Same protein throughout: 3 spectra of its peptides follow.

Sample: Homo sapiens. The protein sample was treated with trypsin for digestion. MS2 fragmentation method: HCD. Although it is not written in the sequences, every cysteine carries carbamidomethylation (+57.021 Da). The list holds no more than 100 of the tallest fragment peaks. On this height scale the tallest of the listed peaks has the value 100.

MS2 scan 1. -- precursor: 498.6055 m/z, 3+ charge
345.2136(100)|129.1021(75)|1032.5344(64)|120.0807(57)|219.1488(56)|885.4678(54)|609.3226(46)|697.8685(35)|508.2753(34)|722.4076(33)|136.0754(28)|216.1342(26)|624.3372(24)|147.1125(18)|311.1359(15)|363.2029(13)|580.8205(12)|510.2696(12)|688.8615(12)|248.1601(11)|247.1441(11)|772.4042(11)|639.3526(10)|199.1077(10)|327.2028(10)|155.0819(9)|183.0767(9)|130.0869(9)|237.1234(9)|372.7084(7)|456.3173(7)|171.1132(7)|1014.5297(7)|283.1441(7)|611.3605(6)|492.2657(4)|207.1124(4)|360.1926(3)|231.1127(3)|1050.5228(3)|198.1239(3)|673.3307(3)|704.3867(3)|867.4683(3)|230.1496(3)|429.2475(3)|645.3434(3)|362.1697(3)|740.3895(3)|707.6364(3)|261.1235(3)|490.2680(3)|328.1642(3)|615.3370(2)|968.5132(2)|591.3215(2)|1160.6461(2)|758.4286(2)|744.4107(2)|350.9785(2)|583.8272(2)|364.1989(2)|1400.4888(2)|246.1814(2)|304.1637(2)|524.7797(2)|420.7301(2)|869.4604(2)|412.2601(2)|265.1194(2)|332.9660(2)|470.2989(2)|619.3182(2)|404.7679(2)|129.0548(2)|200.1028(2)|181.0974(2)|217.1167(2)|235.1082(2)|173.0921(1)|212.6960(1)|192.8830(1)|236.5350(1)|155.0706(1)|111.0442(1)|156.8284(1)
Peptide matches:
* VFSKFYLTYPTK | 99%
Explained peaks: Imm-F (120.08), y1-H2O (129.10), y1-NH3 (130.09), Imm-Y (136.08), y1 (147.11), int PT-CO (171.11), int PT-H2O (181.10), int SK-H2O (198.12), int PT (199.11), int FS-CO (207.11), int SK (216.13), a2 (219.15), y2-H2O (230.15), int FS (235.11), int TY-CO (237.12), b2 (247.14), y2 (248.16), int YP (261.12), int TY (265.12), int FY-CO (283.14), int FY (311.14), y3-H2O (327.20), y3 (345.21), int TYP (362.17), int FSK (363.20), y4-H2O (490.27), y4 (508.28), int FSKF (510.27), y9(2+) (580.82), y5 (609.32), y10-H2O(2+) (615.34), y10(2+) (624.34), y11-H2O(2+) (688.86), y11(2+) (697.87), y6 (722.41), a6 (744.41), b6 (772.40), b7-H2O (867.47), y7 (885.47), b8-H2O (968.51), y8-H2O (1014.53), y8 (1032.53)

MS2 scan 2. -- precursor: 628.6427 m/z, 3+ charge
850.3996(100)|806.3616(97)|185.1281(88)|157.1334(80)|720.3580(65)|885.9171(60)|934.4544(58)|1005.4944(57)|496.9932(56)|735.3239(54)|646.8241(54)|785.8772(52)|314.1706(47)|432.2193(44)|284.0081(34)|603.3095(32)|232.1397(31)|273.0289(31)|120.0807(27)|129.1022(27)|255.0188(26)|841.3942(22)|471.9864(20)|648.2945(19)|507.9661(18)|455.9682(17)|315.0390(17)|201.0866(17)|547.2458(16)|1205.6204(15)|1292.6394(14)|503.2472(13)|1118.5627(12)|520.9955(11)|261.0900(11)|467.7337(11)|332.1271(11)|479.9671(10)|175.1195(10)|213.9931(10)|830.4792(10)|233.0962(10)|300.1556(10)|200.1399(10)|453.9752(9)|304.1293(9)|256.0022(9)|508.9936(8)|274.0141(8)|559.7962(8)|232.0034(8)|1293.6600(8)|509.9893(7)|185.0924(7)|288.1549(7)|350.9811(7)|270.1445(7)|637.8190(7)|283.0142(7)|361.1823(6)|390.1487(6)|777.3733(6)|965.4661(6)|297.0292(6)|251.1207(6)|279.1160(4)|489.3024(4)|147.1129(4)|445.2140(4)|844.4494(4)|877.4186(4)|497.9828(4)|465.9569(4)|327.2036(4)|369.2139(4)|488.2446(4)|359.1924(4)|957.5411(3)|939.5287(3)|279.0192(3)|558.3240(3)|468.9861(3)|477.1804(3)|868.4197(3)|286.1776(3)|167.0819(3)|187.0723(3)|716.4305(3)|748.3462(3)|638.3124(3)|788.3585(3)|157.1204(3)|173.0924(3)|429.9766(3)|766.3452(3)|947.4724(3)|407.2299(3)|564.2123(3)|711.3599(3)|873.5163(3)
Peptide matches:
* LAEMFSSLAKASTDAEGR | 99%
Explained peaks: Imm-F (120.08), a2 (157.13), int AE-CO (173.09), y1 (175.12), b2 (185.13), int DA (187.07), int AK (200.14), int AE (201.09), y2 (232.14), int EM-CO (233.10), int MF-CO (251.12), int EM (261.09), int SSL-H2O (270.14), int MF (279.12), a3 (286.18), int SSL (288.15), b3 (314.17), int AEM (332.13), int SSLA (359.19), y3 (361.18), y4 (432.22), b4 (445.21), y9(2+) (467.73), y10(2+) (503.25), y5 (547.25), y11(2+) (559.80), y12(2+) (603.31), y13-H2O(2+) (637.82), y13-NH3(2+) (638.31), y13(2+) (646.82), y6 (648.29), y14-H2O(2+) (711.36), y14(2+) (720.36), y7 (735.32), b7 (766.35), y15-NH3(2+) (777.37), y15(2+) (785.88), y8-H2O (788.36), y8 (806.36), y16-H2O(2+) (841.39), y16(2+) (850.40), y17(2+) (885.92), y9 (934.45), y10 (1005.49), y12 (1205.62), y13 (1292.64)

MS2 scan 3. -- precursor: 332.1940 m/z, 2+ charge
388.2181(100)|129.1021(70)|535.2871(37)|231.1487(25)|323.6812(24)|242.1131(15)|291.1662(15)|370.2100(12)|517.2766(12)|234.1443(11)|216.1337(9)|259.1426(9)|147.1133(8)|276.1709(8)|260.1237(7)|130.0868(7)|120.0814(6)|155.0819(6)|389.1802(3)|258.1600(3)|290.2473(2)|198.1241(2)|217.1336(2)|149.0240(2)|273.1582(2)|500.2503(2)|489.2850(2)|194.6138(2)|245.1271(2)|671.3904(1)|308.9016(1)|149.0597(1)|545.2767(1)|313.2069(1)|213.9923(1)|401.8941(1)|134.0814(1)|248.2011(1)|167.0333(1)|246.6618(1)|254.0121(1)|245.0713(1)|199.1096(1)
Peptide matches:
* KFPGSK | 99%
Explained peaks: Imm-F (120.08), y1-H2O (129.10), y1-NH3 (130.09), y1 (147.11), int PG (155.08), y4(2+) (194.61), y2-H2O (216.13), int FP-CO (217.13), y2 (234.14), int PGS (242.11), int FP (245.13), b2-H2O (258.16), b5(2+) (259.14), y3-H2O (273.16), b2 (276.17), y3 (291.17), precursor-NH3(2+) (323.68), y4-H2O (370.21), y4 (388.22), int FPGS (389.18), a5 (489.29), b5-NH3 (500.25), b5 (517.28), y5 (535.29)

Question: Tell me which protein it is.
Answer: BTB/POZ domain-containing protein KCTD14 (KCTD14, Q9BQ13).

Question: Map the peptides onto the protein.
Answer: KFPGSK (53-58), LAEMFSSLAKASTDAEGR (59-76), VFSKFYLTYPTK (228-239).

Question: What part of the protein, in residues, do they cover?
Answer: 36 of the 255 residues, or 14%.